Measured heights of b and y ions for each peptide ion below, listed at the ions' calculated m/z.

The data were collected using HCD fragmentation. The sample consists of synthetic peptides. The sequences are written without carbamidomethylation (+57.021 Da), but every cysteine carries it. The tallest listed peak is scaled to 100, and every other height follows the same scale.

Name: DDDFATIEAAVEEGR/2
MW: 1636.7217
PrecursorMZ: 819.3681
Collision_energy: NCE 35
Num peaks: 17
175.119 9 y(1)+
231.061 37 b(2)+
232.140 24 y(2)+
346.088 100 b(3)+
361.183 20 y(3)+
490.226 21 y(4)+
493.157 13 b(4)+
564.194 9 b(5)+
589.294 20 y(5)+
660.331 27 y(6)+
665.241 5 b(6)+
731.368 49 y(7)+
860.411 83 y(8)+
973.495 44 y(9)+
1074.543 64 y(10)+
1145.580 37 y(11)+
1292.648 4 y(12)+

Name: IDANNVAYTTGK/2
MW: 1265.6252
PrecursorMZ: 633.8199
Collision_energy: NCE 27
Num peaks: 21
147.113 2 y(1)+
204.134 12 y(2)+
229.118 51 b(2)+
300.155 11 b(3)+
305.182 14 y(3)+
406.230 26 y(4)+
414.198 6 b(4)+
484.246 2 y(9)++
519.764 4 y(10)++
528.241 7 b(5)+
569.293 30 y(5)+
577.278 2 y(11)++
627.310 9 b(6)+
640.330 100 y(6)+
698.347 2 b(7)+
739.398 30 y(7)+
853.441 26 y(8)+
861.410 1 b(8)+
967.484 23 y(9)+
1038.521 38 y(10)+
1153.548 33 y(11)+

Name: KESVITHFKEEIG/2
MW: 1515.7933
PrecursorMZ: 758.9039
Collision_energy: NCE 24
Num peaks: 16
557.329 11 b(5)+
575.304 4 y(5)+
600.325 7 b(10)++
630.335 4 y(11)++
658.377 4 b(6)+
664.846 43 b(11)++
694.856 7 y(12)++
721.388 100 b(12)++
722.372 7 y(6)+
795.436 7 b(7)+
859.431 7 y(7)+
942.504 7 b(8)+
960.479 11 y(8)+
1070.599 4 b(9)+
1073.563 4 y(9)+
1259.663 4 y(11)+